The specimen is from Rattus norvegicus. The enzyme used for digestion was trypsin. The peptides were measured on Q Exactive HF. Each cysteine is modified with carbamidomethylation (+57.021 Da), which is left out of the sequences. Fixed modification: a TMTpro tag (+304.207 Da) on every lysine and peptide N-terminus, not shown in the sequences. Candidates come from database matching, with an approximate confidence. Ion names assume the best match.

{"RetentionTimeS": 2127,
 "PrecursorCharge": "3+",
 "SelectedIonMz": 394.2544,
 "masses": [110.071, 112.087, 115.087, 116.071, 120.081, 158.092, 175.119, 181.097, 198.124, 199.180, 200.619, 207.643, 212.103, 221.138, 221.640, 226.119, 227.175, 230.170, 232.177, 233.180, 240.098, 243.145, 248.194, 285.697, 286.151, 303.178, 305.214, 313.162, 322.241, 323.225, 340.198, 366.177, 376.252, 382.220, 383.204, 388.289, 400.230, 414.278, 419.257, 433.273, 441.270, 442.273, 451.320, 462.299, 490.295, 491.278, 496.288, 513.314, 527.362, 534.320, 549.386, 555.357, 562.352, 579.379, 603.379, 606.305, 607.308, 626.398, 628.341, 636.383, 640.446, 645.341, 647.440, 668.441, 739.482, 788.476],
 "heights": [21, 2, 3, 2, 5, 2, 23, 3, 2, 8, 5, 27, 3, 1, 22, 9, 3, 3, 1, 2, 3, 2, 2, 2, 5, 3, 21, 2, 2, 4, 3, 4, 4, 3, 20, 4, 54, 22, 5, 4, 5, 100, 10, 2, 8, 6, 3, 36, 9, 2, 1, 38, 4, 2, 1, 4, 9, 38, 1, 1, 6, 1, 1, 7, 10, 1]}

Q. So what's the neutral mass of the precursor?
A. Taking the proton mass 1.00728 off the m/z and then multiplying by 3 gives 1179.741 Da.

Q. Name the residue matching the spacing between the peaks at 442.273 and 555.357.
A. The residue matching the gap of 113.084 is leucine or isoleucine (L/I), residue mass 113.084.

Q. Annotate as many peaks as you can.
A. 442.27 b1, 400.23 y3, 626.40 y5, 555.36 b2, 513.31 y4, 175.12 y1, 414.28 a1, 221.64 b1++, 305.21 intact tag, 110.07 imm H, 383.20 y3-NH3, 739.48 y6, 527.36 a2, 226.12 PQ internal, 199.18 II-CO internal, 668.44 b3, 640.45 a3, 286.15 y2-NH3, 200.62 y3++, 227.18 II internal, 303.18 y2, 496.29 y4-NH3, 382.22 y3-H2O, 158.09 y1-NH3, 198.12 PQ-CO internal, 112.09 imm R-NH3

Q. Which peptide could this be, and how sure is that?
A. {"HIIIPQR": 0.99}